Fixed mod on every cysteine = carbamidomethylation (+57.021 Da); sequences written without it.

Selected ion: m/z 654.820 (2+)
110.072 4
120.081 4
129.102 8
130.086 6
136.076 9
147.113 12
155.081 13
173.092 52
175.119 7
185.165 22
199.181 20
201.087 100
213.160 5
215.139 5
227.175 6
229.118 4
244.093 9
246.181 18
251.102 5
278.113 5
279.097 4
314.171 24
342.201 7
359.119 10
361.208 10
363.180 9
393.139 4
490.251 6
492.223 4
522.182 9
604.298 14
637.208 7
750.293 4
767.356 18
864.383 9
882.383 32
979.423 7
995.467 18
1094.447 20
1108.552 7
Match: AELLDYNEDVK, secure
Modifications: none
Formula: C57H89N13O22
Calculated monoisotopic mass: 1307.6245 Da
Observed mass: 1307.625 Da
Order taken from the database: A1-E2
Peak identities: {"y1-18": 129.102, "y1-17": 130.086, "imm(Y)": 136.076, "y1": 147.113, "a2": 173.092, "internal LL-28": 199.181, "b2": 201.087, "internal LL": 227.175, "internal LD": 229.118, "internal NE": 244.093, "y2": 246.181, "internal DY-28": 251.102, "internal YN": 278.113, "internal DY": 279.097, "b3": 314.171, "internal LLD": 342.201, "internal NED": 359.119, "y3": 361.208, "internal DYN": 393.139, "y4": 490.251, "internal DYNE": 522.182, "y5": 604.298, "y6": 767.356, "y7": 882.383, "y8": 995.467, "y9": 1108.552}

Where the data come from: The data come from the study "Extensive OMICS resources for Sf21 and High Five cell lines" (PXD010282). Species in the dataset: Spodoptera frugiperda and Trichoplusia ni. Proteolysis: trypsin. Where isotope peaks gave a fragment's charge, it was converted to its singly charged m/z.